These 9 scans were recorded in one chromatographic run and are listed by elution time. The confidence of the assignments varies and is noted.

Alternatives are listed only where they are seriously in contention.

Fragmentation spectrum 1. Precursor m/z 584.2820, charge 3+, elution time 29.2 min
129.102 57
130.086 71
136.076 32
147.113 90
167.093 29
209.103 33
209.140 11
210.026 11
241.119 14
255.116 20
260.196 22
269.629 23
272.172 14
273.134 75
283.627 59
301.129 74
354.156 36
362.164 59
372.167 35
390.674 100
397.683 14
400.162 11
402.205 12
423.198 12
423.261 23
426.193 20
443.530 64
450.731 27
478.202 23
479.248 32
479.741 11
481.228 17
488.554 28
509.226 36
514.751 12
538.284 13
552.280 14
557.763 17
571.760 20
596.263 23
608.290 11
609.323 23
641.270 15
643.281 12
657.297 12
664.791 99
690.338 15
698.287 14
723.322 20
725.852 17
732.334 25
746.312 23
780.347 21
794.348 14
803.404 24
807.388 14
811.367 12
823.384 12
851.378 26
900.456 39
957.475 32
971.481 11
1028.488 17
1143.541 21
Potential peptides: {"HYAHVD[Carbamidomethyl]APGHADYIK": "likely"}
Precursor neutral mass: 1749.824 Da
Ions assigned: {"147.113": "y1", "260.196": "y2", "423.261": "y3", "538.284": "y4", "609.323": "y5", "803.404": "y7", "402.205": "y7 2+", "900.456": "y8", "450.731": "y8 2+", "1143.541": "y10", "690.338": "y12 2+", "725.852": "y13 2+", "807.388": "y14 2+", "301.129": "b2", "372.167": "b3", "509.226": "b4", "255.116": "b4 2+", "608.290": "b5", "780.347": "b6", "390.674": "b6 2+", "851.378": "b7", "426.193": "b7 2+", "571.760": "b10 2+", "664.791": "b12 2+", "129.102": "y1-H2O", "130.086": "y1-NH3", "354.156": "b3-H2O", "273.134": "a2", "481.228": "a4", "823.384": "a7", "209.103": "int AH", "478.202": "int PGHAD", "641.270": "int PGHADY", "136.076": "imm. Y"}

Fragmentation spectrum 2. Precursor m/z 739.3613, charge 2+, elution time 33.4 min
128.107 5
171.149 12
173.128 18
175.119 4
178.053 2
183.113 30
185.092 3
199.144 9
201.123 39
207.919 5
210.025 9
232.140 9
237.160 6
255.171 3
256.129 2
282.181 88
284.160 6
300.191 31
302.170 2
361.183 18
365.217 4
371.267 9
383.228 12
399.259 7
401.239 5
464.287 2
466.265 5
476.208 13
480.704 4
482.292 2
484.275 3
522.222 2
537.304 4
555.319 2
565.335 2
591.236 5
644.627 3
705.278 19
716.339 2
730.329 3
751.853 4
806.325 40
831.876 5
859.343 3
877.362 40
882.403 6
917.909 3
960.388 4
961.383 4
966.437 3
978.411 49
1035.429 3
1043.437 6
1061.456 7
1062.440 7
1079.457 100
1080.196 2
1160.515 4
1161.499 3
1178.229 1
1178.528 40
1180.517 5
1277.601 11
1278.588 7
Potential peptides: {"VTVVTTATNDDEGR": "confident"}
Species: Amycolatopsis mediterranei
Precursor neutral mass: 1476.708 Da
Ions assigned: {"175.119": "y1", "232.140": "y2", "361.183": "y3", "476.208": "y4", "591.236": "y5", "705.278": "y6", "806.325": "y7", "877.362": "y8", "978.411": "y9", "1079.457": "y10", "1178.528": "y11", "1277.601": "y12", "201.123": "b2", "300.191": "b3", "399.259": "b4", "961.383": "y9-NH3", "480.704": "y9-H2O 2+", "1061.456": "y10-H2O", "1062.440": "y10-NH3", "1160.515": "y11-H2O", "1161.499": "y11-NH3", "183.113": "b2-H2O", "282.181": "b3-H2O", "482.292": "b5-H2O", "173.128": "a2", "371.267": "a4", "171.149": "int VV-CO", "199.144": "int VV", "284.160": "int VTT-H2O", "302.170": "int VTT", "401.239": "int TVVT"}

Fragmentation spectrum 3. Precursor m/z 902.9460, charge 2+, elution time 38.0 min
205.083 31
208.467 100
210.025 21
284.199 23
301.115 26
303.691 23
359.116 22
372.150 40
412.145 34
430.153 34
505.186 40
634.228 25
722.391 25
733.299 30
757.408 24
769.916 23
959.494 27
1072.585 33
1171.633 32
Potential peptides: {"AVITKDETTIVEGAGDAD": "probable"}
Species: Amycolatopsis mediterranei
Precursor neutral mass: 1803.877 Da
Ions assigned: {"205.083": "y2", "505.186": "y6", "634.228": "y7", "733.299": "y8", "284.199": "b3", "757.408": "b7", "959.494": "b9", "1072.585": "b10", "359.116": "y4-H2O", "430.153": "y5-H2O", "301.115": "int GAGD"}

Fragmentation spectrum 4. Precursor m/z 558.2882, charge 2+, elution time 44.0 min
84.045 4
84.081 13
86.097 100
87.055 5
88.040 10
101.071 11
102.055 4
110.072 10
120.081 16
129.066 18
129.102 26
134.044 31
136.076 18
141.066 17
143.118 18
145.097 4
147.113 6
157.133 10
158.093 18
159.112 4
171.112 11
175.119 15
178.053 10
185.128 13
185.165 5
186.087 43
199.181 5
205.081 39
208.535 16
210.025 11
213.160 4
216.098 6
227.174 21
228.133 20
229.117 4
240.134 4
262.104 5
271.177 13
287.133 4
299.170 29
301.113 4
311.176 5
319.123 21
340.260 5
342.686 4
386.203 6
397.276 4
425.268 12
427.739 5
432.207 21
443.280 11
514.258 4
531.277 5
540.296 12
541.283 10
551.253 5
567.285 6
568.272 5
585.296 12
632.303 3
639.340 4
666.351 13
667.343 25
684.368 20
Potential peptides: {"NALNTAVIGGAD": "confident"}
Species: Amycolatopsis mediterranei
Precursor neutral mass: 1114.562 Da
Ions assigned: {"134.044": "y1", "205.081": "y2", "262.104": "y3", "319.123": "y4", "432.207": "y5", "531.277": "y6", "186.087": "b2", "299.170": "b3", "514.258": "b5", "585.296": "b6", "684.368": "b7", "301.113": "y4-H2O", "567.285": "b6-H2O", "568.272": "b6-NH3", "666.351": "b7-H2O", "667.343": "b7-NH3", "87.055": "a1", "158.093": "a2", "271.177": "a3", "101.071": "int GA-CO", "129.066": "int GA", "143.118": "int AV-CO", "157.133": "int AL-CO", "171.112": "int AV", "185.128": "int AL", "185.165": "int VI-CO", "213.160": "int VI", "216.098": "int NT", "228.133": "int LN", "287.133": "int NTA", "386.203": "int NTAV", "86.097": "imm. L/I", "88.040": "imm. D"}

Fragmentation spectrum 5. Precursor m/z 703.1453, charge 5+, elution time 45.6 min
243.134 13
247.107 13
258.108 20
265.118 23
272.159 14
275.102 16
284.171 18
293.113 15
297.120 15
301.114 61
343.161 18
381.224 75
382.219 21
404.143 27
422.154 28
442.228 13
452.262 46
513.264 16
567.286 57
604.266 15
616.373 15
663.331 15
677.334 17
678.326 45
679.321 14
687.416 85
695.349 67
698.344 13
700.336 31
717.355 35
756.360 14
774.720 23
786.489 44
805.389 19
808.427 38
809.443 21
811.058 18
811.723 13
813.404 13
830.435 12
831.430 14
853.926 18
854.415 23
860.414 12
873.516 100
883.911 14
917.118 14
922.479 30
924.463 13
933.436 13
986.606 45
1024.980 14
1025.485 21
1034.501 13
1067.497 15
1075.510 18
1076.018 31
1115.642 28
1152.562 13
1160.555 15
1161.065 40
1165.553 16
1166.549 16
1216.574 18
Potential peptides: none found
Precursor neutral mass: 3510.690 Da

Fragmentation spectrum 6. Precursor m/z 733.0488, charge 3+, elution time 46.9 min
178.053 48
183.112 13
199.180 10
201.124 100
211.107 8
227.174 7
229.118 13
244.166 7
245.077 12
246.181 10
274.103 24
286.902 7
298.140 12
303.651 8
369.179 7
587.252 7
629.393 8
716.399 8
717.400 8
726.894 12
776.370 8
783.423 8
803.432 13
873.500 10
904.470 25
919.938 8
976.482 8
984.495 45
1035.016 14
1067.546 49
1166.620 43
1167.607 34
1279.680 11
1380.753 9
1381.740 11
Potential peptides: {"EVSADELATIVYTSGTTGRPK with an M+2 precursor": "probable"}
Species: Amycolatopsis mediterranei
Precursor neutral mass: 2196.125 Da (M+2 peak)
Ions assigned: {"244.166": "y2", "716.399": "y7", "803.432": "y8", "904.470": "y9", "1067.546": "y10", "1166.620": "y11", "1279.680": "y12", "1380.753": "y13", "229.118": "b2", "976.482": "b19 2+", "717.400": "y14-H2O 2+", "211.107": "b2-H2O", "298.140": "b3-H2O", "369.179": "b4-H2O", "201.124": "a2", "245.077": "int DE", "274.103": "int SAD"}

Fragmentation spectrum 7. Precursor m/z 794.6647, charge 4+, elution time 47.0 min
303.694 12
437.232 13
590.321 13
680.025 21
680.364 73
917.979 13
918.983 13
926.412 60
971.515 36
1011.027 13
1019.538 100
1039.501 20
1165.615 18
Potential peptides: {"QGPGEVTAADIVPPAGVTVHNPDLHIASLN[Deamidated]GK": "possible"}
Precursor neutral mass: 3174.630 Da
Ions assigned: {"590.321": "y6", "1165.615": "y11", "1019.538": "y20 2+", "680.025": "y20 3+", "926.412": "b10", "1039.501": "b11", "1011.027": "y20-NH3 2+"}

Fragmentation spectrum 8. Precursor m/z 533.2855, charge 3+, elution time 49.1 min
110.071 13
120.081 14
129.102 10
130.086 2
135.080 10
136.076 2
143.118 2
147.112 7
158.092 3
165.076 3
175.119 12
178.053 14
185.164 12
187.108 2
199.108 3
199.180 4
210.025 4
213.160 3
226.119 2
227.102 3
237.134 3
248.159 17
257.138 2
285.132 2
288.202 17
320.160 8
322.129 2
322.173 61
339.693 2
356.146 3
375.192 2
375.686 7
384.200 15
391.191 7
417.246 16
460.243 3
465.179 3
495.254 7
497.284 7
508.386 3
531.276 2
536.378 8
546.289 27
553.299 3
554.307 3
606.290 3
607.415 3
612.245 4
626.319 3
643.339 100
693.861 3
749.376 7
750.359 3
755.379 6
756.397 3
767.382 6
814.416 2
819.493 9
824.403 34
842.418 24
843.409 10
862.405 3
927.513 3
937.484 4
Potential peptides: {"LVFHGGSGSLPEEIR": "confident"}
Species: Amycolatopsis mediterranei
Precursor neutral mass: 1596.835 Da
Ions assigned: {"175.119": "y1", "288.202": "y2", "417.246": "y3", "546.289": "y4", "643.339": "y5", "322.173": "y5 2+", "213.160": "b2", "497.284": "b4", "554.307": "b5", "755.379": "b8", "842.418": "b9", "158.092": "y1-NH3", "626.319": "y5-NH3", "824.403": "b9-H2O", "937.484": "b10-H2O", "185.164": "a2", "814.416": "a9", "199.108": "int PE-CO", "227.102": "int PE", "257.138": "int FH-CO", "285.132": "int FH", "356.146": "int PEE", "384.200": "int VFH", "110.071": "imm. H", "120.081": "imm. F"}

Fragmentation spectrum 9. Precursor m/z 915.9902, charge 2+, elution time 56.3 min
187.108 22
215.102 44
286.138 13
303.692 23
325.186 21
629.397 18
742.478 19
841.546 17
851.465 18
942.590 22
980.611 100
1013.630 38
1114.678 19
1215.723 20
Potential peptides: {"DVAGDGTTTATVLAQALVK": "confident"}
Species: Amycolatopsis mediterranei
Precursor neutral mass: 1829.966 Da
Ions assigned: {"629.397": "y6", "742.478": "y7", "841.546": "y8", "942.590": "y9", "1013.630": "y10", "1114.678": "y11", "1215.723": "y12", "215.102": "b2", "286.138": "b3", "187.108": "a2"}

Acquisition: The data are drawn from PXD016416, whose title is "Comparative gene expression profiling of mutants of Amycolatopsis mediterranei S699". Sample from Amycolatopsis mediterranei S699. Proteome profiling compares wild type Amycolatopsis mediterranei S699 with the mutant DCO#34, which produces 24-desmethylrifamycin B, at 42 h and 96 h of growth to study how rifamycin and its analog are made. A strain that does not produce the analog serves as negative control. Recorded for this sample: material: cells. Protein cleavage by trypsin. Instrument of acquisition: Q Exactive.